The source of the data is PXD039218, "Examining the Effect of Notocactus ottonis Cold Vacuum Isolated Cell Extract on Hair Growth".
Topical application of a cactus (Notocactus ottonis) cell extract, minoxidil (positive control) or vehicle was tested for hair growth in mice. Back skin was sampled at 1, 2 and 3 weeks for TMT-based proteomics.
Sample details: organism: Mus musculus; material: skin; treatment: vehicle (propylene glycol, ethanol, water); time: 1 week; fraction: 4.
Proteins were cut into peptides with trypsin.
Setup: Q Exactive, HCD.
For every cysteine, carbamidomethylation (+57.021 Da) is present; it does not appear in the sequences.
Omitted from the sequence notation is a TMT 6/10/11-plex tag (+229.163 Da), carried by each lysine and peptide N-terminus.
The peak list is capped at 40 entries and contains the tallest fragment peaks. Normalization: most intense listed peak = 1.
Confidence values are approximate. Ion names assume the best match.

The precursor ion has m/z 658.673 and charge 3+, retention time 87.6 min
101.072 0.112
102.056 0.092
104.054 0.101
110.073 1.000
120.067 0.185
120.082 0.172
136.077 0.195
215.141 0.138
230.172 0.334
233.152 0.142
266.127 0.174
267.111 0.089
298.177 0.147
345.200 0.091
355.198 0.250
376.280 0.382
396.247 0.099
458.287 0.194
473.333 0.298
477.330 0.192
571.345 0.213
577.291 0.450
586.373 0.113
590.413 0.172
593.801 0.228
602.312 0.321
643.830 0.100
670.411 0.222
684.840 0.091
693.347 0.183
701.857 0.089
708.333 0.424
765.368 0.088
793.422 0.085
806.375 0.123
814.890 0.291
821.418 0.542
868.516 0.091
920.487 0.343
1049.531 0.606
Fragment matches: y1 at 120.067, y2 at 233.152, b3 at 577.291, b4 at 708.333, b5 at 821.418, b6 at 920.487, b7 at 1049.531, b8^2 at 593.801, b10^2 at 693.347, b12^2 at 814.890, y1-18 at 102.056, y2-18 at 215.141, b10-17^2 at 684.840, b12-17^2 at 806.375, a5 at 793.422, int HQ at 266.127, int EH at 267.111, imm. Q at 101.072, imm. M at 104.054, imm. H at 110.073, whole tag at 230.172
What it could be:
#1 SMEMLVEHQAQDILT - firm, 99%
Modified residues: only the fixed ones
Formula: C81[13C]4H141N20[15N]O28S2
Calculated monoisotopic mass: 1972.9801 Da
Backbone bonds with an ion: 10 of 14
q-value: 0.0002
Source protein: 26S proteasome non-ATPase regulatory subunit 13 (Psmd13, Q9WVJ2)
Location: 362-376
Measured neutral mass: 1972.997 Da
Residues whose order the peaks leave open: S1-E3, Q9-A10, Q11-D12